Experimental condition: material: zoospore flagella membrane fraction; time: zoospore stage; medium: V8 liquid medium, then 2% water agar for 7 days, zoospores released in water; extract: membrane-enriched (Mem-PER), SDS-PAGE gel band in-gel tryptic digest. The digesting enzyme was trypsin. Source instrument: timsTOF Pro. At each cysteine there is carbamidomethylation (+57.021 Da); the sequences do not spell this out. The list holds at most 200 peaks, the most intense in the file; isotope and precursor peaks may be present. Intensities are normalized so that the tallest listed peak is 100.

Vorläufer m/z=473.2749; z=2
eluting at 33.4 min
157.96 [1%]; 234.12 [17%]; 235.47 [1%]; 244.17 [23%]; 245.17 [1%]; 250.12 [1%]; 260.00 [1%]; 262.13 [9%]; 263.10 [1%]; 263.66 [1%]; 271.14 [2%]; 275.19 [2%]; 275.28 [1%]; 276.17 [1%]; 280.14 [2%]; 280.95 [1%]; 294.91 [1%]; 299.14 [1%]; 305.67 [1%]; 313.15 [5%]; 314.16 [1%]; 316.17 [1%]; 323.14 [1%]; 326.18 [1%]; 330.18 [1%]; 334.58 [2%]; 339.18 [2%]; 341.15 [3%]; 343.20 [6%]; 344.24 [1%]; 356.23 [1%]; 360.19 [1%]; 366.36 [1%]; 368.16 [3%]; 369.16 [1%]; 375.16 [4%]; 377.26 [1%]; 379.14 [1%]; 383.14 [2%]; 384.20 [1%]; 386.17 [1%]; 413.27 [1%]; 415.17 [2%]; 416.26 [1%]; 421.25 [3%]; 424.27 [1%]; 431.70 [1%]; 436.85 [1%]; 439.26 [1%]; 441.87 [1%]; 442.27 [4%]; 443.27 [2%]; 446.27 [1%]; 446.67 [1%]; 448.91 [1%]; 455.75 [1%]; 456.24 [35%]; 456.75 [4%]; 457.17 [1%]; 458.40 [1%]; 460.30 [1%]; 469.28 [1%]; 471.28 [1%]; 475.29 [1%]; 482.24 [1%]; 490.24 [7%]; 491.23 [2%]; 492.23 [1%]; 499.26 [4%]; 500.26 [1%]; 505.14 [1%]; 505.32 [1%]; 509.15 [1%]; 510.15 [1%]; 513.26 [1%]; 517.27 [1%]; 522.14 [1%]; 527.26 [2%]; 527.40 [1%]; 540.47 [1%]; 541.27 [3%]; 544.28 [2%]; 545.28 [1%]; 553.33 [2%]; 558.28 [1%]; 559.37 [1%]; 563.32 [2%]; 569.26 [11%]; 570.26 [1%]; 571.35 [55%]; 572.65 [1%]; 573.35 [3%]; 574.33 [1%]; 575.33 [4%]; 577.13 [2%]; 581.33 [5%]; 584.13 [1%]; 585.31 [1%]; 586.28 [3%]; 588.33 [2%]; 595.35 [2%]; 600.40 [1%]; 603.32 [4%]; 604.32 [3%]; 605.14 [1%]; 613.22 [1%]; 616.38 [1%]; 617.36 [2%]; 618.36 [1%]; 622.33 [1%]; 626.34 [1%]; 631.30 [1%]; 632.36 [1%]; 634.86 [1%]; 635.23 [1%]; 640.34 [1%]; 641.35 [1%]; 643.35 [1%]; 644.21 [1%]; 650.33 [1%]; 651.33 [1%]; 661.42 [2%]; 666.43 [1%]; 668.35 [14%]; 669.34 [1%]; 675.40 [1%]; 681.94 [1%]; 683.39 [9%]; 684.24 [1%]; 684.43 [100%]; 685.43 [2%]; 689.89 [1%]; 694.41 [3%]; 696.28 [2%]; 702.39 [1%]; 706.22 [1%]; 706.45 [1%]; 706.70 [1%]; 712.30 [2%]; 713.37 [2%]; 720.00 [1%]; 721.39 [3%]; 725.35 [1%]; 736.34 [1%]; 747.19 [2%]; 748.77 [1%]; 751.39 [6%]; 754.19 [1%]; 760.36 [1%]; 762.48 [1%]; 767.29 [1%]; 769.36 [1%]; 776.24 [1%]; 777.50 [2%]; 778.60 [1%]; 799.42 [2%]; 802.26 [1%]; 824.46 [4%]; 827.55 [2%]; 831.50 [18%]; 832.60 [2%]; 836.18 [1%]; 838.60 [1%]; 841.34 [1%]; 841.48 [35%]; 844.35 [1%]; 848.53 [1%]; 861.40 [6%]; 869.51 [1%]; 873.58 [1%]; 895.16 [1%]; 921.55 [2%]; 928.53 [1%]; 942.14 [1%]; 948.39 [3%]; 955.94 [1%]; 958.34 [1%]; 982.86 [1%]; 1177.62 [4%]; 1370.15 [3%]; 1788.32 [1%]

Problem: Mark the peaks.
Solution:
y2	244.17
y5	571.35
y6	684.43
y7	831.50
y7^2+	416.26
b4	490.24
b5	603.32
b6	702.39
y5-H2O	553.33
y6-H2O	666.43
b5-H2O	585.31
b5-NH3	586.28
a2	234.12
b5 13C	604.32
y6 13C	685.43

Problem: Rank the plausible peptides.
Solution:
1. NFLDLVPK 99%

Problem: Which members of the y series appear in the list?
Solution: y2, y5, y6 and y7.

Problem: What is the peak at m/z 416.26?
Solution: The peak at m/z 416.26 belongs to y7^2+, i.e. the last 7 residues (FLDLVPK), charge 2+.

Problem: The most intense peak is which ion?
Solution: At m/z 684.43: y6, corresponding to the last 6 residues (LDLVPK), charge 1+.

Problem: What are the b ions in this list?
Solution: b4, b5 and b6.